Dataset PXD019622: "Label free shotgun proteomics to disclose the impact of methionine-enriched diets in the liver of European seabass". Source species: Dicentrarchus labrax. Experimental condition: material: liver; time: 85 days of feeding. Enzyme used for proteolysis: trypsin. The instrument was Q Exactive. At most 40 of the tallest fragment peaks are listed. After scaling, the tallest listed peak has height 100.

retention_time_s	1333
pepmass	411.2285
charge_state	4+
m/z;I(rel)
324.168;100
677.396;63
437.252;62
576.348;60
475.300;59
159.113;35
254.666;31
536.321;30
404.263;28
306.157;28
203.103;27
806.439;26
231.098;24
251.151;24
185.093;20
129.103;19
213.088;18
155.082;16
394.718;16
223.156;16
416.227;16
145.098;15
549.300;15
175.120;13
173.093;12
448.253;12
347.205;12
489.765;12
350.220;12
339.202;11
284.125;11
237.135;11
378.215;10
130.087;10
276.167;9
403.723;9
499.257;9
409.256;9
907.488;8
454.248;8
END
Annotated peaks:
ion	m/z
y3	404.263
y4	475.300
y5	576.348
y6	677.396
y6++	339.202
y7	806.439
y7++	403.723
y8	907.488
y8++	454.248
y9++	489.765
b3	324.168
b4	437.252
b5	536.321
y1-H2O	129.103
y1-NH3	130.087
y7-H2O++	394.718
b3-H2O	306.157
a2	159.113
a4	409.256
internal AT-CO	145.098
internal AT-H2O	155.082
internal AT	173.093
internal TT-H2O	185.093
internal TT	203.103
internal TE-H2O	213.088
internal HI-CO	223.156
internal TE	231.098
internal VH	237.135
internal HI	251.151
internal VHI	350.220
Top candidate: SVHIVQATETTATRK, confident
Backbone bonds with an ion: 10 of 14; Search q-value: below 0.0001; Protein: Clathrin interactor 1a (clint1a, A0A8C4DP94); Residues: 333-347; Taxon: Dicentrarchus labrax; Observed mass: 1640.885 Da; Stretches of unproven order: S1-H3, T13-K15